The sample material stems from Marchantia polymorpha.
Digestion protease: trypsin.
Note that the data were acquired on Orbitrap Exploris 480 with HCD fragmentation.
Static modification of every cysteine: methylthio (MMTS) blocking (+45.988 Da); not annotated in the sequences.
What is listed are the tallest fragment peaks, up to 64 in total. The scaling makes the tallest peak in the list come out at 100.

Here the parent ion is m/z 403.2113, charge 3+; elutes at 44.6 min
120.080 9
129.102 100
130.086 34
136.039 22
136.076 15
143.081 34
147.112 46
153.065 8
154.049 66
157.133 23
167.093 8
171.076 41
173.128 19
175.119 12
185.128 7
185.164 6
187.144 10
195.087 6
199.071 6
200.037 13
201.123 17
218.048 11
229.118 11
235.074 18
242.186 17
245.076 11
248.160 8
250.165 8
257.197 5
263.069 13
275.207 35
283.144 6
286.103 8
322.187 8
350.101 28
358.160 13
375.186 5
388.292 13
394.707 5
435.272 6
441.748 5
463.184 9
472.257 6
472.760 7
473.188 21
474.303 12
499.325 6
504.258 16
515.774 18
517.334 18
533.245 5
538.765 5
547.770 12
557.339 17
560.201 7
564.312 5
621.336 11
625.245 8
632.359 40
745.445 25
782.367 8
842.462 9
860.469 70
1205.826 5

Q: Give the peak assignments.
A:
147.112 y1 +K
275.207 y2 +K
388.292 y3 +L
517.334 y4 +E
632.359 y5 +D
745.445 y6 +L
860.469 y7 +D
504.258 y8++ +M[+15.9949]
547.770 y9++ +S
201.123 b2 +IS
463.184 b4 +M[+15.9949]D
129.102 y1-H2O
130.086 y1-NH3
257.197 y2-H2O
499.325 y4-H2O
250.165 y4-H2O++
842.462 y7-H2O
472.257 y8-CH4SO++
515.774 y9-CH4SO++
538.765 y9-H2O++
173.128 a2
350.101 SM[+15.9949]D internal
358.160 LDE internal
473.188 DLDE internal
472.760 y8-CH4SO++ isotope

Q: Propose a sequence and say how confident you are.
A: ISM[+15.9949]DLDELKK
Estimated probability: 99%

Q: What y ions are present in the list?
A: y1, y2, y3, y4, y5, y6, y7, y8 and y9.

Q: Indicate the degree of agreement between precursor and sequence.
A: The calculated value is m/z 403.2128, and the resulting error is -3.7 ppm.